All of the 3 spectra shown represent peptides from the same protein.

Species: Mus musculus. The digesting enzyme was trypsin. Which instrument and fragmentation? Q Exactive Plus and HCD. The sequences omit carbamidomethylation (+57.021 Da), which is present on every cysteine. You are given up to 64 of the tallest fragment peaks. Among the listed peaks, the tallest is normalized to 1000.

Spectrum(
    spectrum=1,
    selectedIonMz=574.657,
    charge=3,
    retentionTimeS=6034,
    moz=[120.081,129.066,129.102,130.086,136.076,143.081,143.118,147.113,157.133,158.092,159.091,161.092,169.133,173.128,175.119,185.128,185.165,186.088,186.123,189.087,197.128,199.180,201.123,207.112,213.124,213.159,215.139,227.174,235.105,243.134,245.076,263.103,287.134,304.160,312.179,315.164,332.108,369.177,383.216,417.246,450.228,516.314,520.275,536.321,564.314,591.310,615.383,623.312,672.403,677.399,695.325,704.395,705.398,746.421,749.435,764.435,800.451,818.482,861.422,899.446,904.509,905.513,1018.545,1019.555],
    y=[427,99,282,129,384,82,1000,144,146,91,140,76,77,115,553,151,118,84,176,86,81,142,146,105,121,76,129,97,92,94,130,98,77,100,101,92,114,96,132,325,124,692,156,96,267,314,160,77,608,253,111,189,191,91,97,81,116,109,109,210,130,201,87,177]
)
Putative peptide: ALEHLLSTGQGVVLER, 0.99
Identified fragments: 157.133 a2, 158.092 y1-NH3, 175.119 y1, 185.128 b2, 287.134 y2-NH3, 304.160 y2, 417.246 y3, 516.314 y4, 536.321 a5, 564.314 b5, 615.383 y5, 672.403 y6, 677.399 b6, 746.421 b7-H2O, 764.435 b7

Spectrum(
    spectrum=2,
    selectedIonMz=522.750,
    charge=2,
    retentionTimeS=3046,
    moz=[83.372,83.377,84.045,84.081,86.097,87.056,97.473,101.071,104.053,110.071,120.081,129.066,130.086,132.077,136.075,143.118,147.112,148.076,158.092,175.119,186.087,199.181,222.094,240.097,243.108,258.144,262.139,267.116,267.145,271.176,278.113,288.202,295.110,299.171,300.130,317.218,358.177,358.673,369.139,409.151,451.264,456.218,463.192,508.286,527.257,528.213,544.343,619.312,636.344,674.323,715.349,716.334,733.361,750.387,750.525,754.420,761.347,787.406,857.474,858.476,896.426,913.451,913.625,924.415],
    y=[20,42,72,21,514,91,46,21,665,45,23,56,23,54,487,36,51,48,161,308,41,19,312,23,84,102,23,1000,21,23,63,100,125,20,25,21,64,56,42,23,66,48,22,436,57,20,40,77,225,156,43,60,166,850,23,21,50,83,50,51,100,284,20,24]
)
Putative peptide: MYNQGYIR, 0.99
Identified fragments: 84.045 immonium Q-NH3, 86.097 immonium L/I, 87.056 immonium N, 101.071 immonium Q, 104.053 immonium M, 136.075 immonium Y, 158.092 y1-NH3, 175.119 y1, 186.087 QG internal, 243.108 NQ internal, 267.116 a2, 271.176 y2-NH3, 278.113 YN internal, 288.202 y2, 295.110 b2, 300.130 NQG internal, 409.151 b3, 451.264 y3, 463.192 YNQG internal, 508.286 y4, 619.312 y5-NH3, 636.344 y5, 733.361 y6-NH3, 750.387 y6, 896.426 y7-NH3, 913.451 y7

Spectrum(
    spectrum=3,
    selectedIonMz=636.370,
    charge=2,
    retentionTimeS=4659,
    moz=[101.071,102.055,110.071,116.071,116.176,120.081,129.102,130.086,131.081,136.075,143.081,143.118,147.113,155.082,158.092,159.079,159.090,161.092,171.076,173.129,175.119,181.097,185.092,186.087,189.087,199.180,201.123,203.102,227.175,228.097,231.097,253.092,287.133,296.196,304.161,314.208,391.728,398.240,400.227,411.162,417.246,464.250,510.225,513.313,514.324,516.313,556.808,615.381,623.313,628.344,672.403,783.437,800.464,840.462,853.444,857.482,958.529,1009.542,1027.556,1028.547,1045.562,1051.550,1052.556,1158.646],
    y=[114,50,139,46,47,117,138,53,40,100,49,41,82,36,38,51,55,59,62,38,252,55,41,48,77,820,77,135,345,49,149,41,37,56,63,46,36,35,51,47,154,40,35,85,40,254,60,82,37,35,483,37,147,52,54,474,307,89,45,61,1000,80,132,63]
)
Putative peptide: LLSTGQGVVLER, 0.99
Identified fragments: 101.071 immonium Q, 102.055 immonium E, 158.092 y1-NH3, 161.092 ST-CO internal, 171.076 ST-H2O internal, 173.129 LS-CO internal, 175.119 y1, 186.087 GQ internal, 189.087 ST internal, 199.180 a2, 201.123 LS internal, 227.175 b2, 287.133 y2-NH3, 296.196 b3-H2O, 304.161 y2, 314.208 b3, 391.728 y7-H2O++, 417.246 y3, 516.313 y4, 615.381 y5, 672.403 y6, 783.437 y7-NH3, 800.464 y7, 840.462 y8-NH3, 857.482 y8, 958.529 y9, 1027.556 y10-H2O, 1045.562 y10, 1158.646 y11

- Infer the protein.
  NADH dehydrogenase [ubiquinone] 1 alpha subcomplex subunit 10, mitochondrial (Ndufa10, Q99LC3).

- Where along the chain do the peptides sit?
  ALEHLLSTGQGVVLER (146-161), LLSTGQGVVLER (150-161), MYNQGYIR (173-180).

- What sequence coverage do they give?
  The peptides include 24 of the 355 residues of the protein (7%).